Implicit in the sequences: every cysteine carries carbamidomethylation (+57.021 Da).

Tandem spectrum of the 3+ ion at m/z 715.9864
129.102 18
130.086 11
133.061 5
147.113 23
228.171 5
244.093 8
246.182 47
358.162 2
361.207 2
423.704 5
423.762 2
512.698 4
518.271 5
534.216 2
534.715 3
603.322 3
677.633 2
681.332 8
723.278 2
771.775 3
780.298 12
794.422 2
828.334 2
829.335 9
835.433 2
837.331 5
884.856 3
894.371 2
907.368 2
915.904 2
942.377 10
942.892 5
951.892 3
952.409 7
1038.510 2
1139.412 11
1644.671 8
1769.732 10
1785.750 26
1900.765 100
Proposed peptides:
#1 DQMQQQLNDYEQLLDVK and a calcium ion in place of two protons (+37.947 Da), position not fixed by the fragments, 40%
#2 other, 60%
Neutral mass: 2144.937 Da
Assignments:
129.102 18 y1-H2O
130.086 11 y1-NH3
133.061 5 none
147.113 23 y1
228.171 5 y2-H2O
244.093 8 b2
246.182 47 y2
358.162 2 none
361.207 2 y3
423.704 5 none
423.762 2 none
512.698 4 none
518.271 5 none
534.216 2 none
534.715 3 none
603.322 3 none
677.633 2 none
681.332 8 none
723.278 2 none
771.775 3 none
780.298 12 none
794.422 2 none
828.334 2 none
829.335 9 none
835.433 2 none
837.331 5 none
884.856 3 none
894.371 2 none
907.368 2 none
915.904 2 none
942.377 10 none
942.892 5 none
951.892 3 none
952.409 7 none
1038.510 2 none
1139.412 11 b9
1644.671 8 none
1769.732 10 none
1785.750 26 b14
1900.765 100 b15

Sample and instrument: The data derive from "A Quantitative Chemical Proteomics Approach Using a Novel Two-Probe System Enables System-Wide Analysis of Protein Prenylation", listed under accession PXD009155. Species in the dataset: Homo sapiens and Mus musculus. Proteins were digested with trypsin. Acquired on Q Exactive.